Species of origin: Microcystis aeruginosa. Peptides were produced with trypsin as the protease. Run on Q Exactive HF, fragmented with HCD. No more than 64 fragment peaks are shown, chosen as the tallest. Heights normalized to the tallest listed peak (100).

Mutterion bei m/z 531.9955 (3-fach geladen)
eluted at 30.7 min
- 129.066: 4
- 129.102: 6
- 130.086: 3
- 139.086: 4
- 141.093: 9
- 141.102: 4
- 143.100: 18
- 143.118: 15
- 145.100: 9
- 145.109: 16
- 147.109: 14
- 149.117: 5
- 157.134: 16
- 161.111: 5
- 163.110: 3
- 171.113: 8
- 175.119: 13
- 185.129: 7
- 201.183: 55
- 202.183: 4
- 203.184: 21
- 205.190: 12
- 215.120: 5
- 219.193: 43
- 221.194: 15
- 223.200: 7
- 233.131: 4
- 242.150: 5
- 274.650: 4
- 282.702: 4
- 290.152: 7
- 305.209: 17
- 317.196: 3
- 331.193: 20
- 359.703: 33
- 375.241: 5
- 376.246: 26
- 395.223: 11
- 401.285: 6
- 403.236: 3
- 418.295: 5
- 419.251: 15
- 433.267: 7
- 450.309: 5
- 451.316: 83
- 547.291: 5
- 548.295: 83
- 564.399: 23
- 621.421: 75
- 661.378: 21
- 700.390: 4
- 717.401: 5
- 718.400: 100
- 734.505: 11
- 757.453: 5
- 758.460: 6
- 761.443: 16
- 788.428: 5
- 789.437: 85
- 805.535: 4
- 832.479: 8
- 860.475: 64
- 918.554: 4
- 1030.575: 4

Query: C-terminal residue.
Lysine (K).

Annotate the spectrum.
451.316 (y1), 564.399 (y2), 282.702 (y2^2), 621.421 (y3), 734.505 (y4), 805.535 (y5), 376.246 (b1), 433.267 (b2), 548.295 (b3), 661.378 (b4), 718.400 (b5), 789.437 (b6), 860.475 (b7), 1030.575 (b9), 700.390 (b5-H2O), 761.443 (a6), 832.479 (a7), 129.066 (internal GA), 143.118 (internal LG-CO), 157.134 (internal AI-CO), 171.113 (internal LG), 185.129 (internal AI), 242.150 (internal LGA), 305.209 (cleaved tag)

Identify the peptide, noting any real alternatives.
  [iTRAQ8plex]-AGDLGAAIGLK[iTRAQ8plex]: 99%

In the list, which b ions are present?
b1, b2, b3, b4, b5, b6, b7 and b9.

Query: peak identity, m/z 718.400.
The ion b5 gives the peak at m/z 718.400; it corresponds to the first 5 residues (AGDLG), charge 1+.

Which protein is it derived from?
Elongation factor G (fus, B0JSE1), residues 359 to 369.